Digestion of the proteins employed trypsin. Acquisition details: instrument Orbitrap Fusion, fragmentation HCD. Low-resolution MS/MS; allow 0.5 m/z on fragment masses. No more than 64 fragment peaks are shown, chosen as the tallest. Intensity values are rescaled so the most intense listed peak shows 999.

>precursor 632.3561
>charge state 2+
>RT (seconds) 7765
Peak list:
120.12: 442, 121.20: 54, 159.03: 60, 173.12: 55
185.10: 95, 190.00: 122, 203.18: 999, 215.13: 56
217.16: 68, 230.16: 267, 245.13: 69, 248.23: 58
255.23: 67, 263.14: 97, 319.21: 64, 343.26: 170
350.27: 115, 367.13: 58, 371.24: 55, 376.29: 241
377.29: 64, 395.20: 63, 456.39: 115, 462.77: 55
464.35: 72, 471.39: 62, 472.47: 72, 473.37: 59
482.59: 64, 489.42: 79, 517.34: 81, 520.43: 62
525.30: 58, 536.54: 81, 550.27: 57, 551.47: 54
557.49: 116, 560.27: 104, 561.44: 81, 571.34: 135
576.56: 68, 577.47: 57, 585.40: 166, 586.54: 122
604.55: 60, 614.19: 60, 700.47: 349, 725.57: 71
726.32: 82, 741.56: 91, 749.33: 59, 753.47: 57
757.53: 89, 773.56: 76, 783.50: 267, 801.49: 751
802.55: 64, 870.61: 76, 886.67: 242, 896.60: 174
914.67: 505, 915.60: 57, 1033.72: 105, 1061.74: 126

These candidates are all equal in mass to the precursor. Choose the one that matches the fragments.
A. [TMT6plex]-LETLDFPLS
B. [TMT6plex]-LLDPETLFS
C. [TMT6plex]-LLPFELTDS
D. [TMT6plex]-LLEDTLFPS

D. b and y ions with a match: 4 for A, 3 for B, 3 for C and 10 for D.

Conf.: 99%
Ions assigned: 120.12 (Imm-F), 185.10 (y2-H2O), 203.18 (y2), 343.26 (b1), 350.27 (y3), 456.39 (b2), 557.49 (a3), 585.40 (b3), 700.47 (b4), 773.56 (a5), 783.50 (b5-H2O), 801.49 (b5), 802.55 (b5 13C), 896.60 (b6-H2O), 914.67 (b6), 915.60 (b6 13C), 1061.74 (b7)